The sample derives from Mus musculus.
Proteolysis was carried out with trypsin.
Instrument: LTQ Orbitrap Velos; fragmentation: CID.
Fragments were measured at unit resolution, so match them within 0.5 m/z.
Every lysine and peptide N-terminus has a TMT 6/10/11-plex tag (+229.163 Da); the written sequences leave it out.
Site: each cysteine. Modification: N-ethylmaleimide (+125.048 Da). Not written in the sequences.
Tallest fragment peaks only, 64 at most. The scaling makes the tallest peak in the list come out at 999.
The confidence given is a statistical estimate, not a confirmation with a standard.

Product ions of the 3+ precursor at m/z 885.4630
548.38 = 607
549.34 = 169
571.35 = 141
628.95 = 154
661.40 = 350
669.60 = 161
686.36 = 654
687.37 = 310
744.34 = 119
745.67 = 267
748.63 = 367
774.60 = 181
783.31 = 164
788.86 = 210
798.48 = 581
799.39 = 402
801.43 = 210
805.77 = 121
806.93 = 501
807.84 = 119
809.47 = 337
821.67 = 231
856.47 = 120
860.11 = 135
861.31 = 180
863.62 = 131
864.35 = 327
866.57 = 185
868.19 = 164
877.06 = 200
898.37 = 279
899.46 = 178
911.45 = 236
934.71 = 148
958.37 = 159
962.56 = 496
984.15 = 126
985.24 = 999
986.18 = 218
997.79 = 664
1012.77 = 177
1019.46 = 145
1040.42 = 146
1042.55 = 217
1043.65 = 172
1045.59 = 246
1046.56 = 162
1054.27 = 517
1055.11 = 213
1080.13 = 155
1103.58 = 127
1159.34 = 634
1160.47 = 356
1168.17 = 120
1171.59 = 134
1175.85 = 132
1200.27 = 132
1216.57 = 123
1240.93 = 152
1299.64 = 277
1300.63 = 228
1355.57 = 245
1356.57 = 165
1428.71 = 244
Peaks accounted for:
548.38	y4
661.40	y5 +L
798.48	y6 +H
911.45	y7 +I
1171.59	y9 +EM
1299.64	y10 +Q
748.63	y12(2+) +PV
805.77	y13(2+) +N
985.24	y16(2+) +PDF
571.35	b3 +NLN
686.36	b4 +D
783.31	b5 +P
898.37	b6 +D
1045.59	b7 +F
1355.57	b10 +NPV
806.93	b12(2+) +QE
997.79	b15(2+) +MIH
1054.27	b16(2+) +L
1240.93	b19(2+) +PIY
863.62	b13-H2O(2+)
1042.55	y8 or y17(2+)
1159.34	b18(2+) or b8
549.34	y4 13C
687.37	b4 13C
899.46	b6 13C
1046.56	b7 13C
1300.63	y10 13C
1356.57	b10 13C
Sequence: NLNDPDFNPVQEMIHLPIYR
Confidence in the match: almost certain, 99%
Modified residues: only the fixed ones
Monoisotopic mass: 2653.3525 Da
Precursor error: +5.5 ppm
Bond coverage: 14 of 19
Protein match: E3 ubiquitin-protein ligase MARCHF6 (Marchf6, Q6ZQ89)
Position in protein: 456-475
Protein's organism: Mus musculus
Measured neutral mass: 2653.367 Da
Order not fixed by the main ion series: N1-N3, P9-V10, P17-Y19